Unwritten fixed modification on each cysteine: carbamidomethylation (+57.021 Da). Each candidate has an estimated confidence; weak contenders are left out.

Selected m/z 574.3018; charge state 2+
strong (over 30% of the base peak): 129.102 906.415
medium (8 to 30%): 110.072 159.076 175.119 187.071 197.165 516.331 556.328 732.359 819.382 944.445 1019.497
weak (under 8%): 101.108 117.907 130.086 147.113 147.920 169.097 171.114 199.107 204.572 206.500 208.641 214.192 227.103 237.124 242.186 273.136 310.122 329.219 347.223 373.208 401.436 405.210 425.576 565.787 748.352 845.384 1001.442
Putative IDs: {"KISSPTETER": "99%"}
Modified residues: none
Calculated mass: 1146.5881 Da
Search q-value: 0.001
From protein: Protein S100-A11 (S100A11, P31949)
Protein's organism: Homo sapiens
Peptide ends: one end was not made by the enzyme
Annotated peaks: 175.119 y1, 405.210 y3, 732.359 y6, 819.382 y7, 906.415 y8, 1019.497 y9, 242.186 b2, 329.219 b3, 101.108 a1, 214.192 a2, 565.787 p-NH3++, 171.114 int PT-CO, 199.107 int PT

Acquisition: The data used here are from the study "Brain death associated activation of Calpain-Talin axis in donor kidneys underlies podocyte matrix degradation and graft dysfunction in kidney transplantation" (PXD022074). The sample originates from Homo sapiens. Sample conditions: run type: fraction series; material: kidney cortex biopsy, pooled; fraction: gel slice 23. Protease used: trypsin. Measurements were performed with Q Exactive HF as the instrument.